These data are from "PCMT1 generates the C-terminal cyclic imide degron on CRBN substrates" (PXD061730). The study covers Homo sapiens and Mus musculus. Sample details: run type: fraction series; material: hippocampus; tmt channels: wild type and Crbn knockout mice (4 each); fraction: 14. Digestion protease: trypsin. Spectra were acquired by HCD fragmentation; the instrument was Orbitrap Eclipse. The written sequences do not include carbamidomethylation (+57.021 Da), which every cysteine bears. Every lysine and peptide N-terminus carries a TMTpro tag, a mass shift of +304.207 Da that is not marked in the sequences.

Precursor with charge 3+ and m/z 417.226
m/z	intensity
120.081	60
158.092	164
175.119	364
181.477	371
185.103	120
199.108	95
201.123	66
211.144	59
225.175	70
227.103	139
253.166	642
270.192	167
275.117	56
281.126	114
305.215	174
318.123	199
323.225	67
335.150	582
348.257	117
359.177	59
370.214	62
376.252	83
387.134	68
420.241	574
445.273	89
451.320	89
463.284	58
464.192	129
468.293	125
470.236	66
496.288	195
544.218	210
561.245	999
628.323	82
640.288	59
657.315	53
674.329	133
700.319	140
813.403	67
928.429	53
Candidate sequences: {"DIRPECR": "almost certain"}
Calculated mass: 1248.6569 Da
Cleavages seen: 6 of 6
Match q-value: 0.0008
Neutral mass: 1248.656 Da
Fragment matches: y1-NH3+ 158.09 | y1+ 175.12 | int PE-CO 199.11 | int PE 227.10 | int IR 270.19 | y4++ 281.13 | intact tag 305.22 | y2-NH3+ 318.12 | y2+ 335.15 | y5++ 359.18 | int PEC 387.13 | b1+ 420.24 | y3+ 464.19 | int IRPE 496.29 | y4-NH3+ 544.22 | y4+ 561.25 | y5-NH3+ 700.32 | y6-NH3+ 813.40